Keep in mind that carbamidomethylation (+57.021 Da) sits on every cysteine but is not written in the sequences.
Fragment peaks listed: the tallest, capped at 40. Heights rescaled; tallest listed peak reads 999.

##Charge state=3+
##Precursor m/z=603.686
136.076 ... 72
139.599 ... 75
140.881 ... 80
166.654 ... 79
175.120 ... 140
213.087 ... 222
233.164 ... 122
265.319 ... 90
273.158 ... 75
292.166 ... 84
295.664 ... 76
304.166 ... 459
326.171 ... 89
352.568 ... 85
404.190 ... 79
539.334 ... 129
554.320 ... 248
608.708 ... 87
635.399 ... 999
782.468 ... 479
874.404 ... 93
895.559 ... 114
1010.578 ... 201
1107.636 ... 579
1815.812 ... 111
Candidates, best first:
  VGFLIATPDLFPHLLR (prob. 0.90)
Mods: none
Chemical formula: C88H137N21O20
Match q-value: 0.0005
Residues the ladder does not order: V1-F3, L4-T7, P12-L15
Fragment assignments:
| m/z | ion |
|---|---|
| 175.120 | y(1) |
| 635.399 | y(5) |
| 782.468 | y(6) |
| 895.559 | y(7) |
| 1010.578 | y(8) |
| 1107.636 | y(9) |
| 554.320 | y(9)^2+ |
| 304.166 | b(3) |
| 213.087 | int PD |
| 326.171 | int PDL |

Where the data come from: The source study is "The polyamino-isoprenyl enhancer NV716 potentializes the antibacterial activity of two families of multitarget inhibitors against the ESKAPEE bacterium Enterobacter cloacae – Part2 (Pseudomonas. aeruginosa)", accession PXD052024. Species: Pseudomonas aeruginosa BWHPSA046. Conditions of this sample: strain: PAO1; material: total cell lysate; extract: streptavidin enrichment of desthiobiotin-clicked proteins. For digestion, trypsin was used. Run on Q Exactive Plus. These are deconvoluted peaks, so an ion of higher charge, the precursor included, can appear at its 1+ m/z.